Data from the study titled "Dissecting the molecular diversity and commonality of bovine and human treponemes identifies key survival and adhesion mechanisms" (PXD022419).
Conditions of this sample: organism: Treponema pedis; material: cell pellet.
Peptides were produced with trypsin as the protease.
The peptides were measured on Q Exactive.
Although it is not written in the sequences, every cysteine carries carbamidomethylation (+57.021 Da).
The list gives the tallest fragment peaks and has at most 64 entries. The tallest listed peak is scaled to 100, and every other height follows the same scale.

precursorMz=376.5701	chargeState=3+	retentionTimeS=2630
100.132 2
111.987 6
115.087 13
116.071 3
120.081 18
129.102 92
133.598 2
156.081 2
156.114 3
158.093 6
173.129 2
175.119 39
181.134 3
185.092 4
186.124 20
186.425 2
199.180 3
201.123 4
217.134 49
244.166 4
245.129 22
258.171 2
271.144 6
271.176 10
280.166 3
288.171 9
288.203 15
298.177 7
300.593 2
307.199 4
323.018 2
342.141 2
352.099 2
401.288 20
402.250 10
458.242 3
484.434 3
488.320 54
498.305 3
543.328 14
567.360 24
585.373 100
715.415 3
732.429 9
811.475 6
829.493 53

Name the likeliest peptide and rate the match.
LGKPFPSLIR
Match probability: 0.99

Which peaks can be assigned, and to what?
{"120.081": "F immonium", "158.093": "y1-NH3+", "173.129": "internal SL-CO", "175.119": "y1+", "185.092": "internal PS", "186.124": "internal GK", "201.123": "internal SL", "217.134": "internal PF-CO", "245.129": "internal PF", "271.176": "y2-NH3+", "280.166": "internal PSL-H2O", "288.203": "y2+", "298.177": "internal PSL", "401.288": "y3+", "488.320": "y4+", "543.328": "b5+", "567.360": "y5-H2O+", "585.373": "y5+", "715.415": "y6-NH3+", "811.475": "y7-H2O+", "829.493": "y7+"}

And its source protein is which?
NAD-dependent epimerase/dehydratase domain-containing protein (TPE_1111, S5ZM07, Treponema pedis), residues 318 to 327.

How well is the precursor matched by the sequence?
The error is +2.0 ppm relative to the theoretical m/z of 376.5694.

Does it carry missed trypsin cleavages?
No site was missed.